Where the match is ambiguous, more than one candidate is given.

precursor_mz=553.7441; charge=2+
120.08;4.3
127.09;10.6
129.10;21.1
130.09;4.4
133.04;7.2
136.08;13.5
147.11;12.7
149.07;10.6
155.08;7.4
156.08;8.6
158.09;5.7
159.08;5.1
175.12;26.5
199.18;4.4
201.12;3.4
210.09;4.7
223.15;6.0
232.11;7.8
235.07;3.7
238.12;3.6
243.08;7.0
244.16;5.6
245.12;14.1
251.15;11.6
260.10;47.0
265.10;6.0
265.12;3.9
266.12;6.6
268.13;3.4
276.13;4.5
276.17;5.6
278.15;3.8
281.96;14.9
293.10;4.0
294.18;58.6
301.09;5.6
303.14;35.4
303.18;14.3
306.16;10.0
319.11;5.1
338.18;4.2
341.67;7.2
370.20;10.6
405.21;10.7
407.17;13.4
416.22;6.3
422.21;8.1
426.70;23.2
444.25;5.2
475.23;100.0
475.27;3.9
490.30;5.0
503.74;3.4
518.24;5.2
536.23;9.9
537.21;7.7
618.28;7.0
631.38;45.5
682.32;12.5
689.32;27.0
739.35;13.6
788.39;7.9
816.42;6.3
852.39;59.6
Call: GTC(cam)VAAEDQR
Est. probability: 85%
Also possible: anything else (prob. 15%)
Mods: carbamidomethylation on C3; Elemental formula: C42H71N15O18S; Monoisotopic mass: 1105.4822 Da; Mass error: -7.7 ppm; Share of listed intensity explained: 13%; Cleavages seen: 6 of 9; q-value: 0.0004; From protein: Nidogen-1 (Nid1, P10493); Protein positions: 746-755; Measured neutral mass: 1105.474 Da
Peak assignments:
- immonium C(cam), 133.04
- y1-NH3, 158.09
- b2, 159.08
- y1, 175.12
- b3-H2O, 301.09
- y2, 303.18
- b3, 319.11
- y5, 618.28
- y6, 689.32
- y7, 788.39

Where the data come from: The sample was obtained from Mus musculus. Experimental condition: strain: C57BL/6J; material: quadriceps muscle; extract: multiplexed kinase inhibitor bead enrichment. Cleavage enzyme: trypsin. Precursors were fragmented using HCD; instrument: Q Exactive HF.